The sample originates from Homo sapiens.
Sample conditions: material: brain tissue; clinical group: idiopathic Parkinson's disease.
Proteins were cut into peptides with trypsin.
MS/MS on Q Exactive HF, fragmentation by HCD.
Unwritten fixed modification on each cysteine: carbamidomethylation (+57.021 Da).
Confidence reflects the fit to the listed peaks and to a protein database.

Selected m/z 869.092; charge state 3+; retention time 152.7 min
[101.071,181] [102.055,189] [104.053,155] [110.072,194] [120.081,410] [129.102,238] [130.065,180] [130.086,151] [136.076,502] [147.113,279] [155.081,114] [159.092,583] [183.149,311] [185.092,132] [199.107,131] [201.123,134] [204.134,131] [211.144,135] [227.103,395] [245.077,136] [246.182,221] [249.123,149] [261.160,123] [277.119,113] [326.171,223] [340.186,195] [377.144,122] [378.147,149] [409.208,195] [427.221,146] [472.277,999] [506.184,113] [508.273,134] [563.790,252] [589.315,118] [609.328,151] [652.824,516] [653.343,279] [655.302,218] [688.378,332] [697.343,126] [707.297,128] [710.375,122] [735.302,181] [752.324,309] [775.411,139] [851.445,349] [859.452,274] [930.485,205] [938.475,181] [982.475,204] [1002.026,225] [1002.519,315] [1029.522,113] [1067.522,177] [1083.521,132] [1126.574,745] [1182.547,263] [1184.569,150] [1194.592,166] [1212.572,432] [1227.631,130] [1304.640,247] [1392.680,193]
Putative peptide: FEDNFVPEISVTTPSQNEVPEVK
Assignment confidence: strong
Next best: n/a
Modified residues: none; Elemental formula: C116H177N27O41; Calculated monoisotopic mass: 2604.2595 Da; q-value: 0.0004; Peptide ends: one end was not made by the enzyme; Stretches of unproven order: F1-E2, D3-N4, F5-V6, P7-T12, S15-V19, P20-E21
Annotated peaks: [(101.071, "immonium Q"), (102.055, "immonium E"), (120.081, "immonium F"), (129.102, "y1-H2O"), (130.086, "y1-NH3"), (147.113, "y1"), (246.182, "y2"), (249.123, "a2"), (277.119, "b2"), (326.171, "internal VPE"), (340.186, "internal PEI"), (377.144, "internal DNF"), (427.221, "internal PEIS"), (472.277, "y4"), (506.184, "b4"), (563.790, "y10++"), (655.302, "internal PSQNEV"), (735.302, "b6-NH3"), (752.324, "b6"), (1029.522, "y9"), (1126.574, "y10"), (1227.631, "y11")]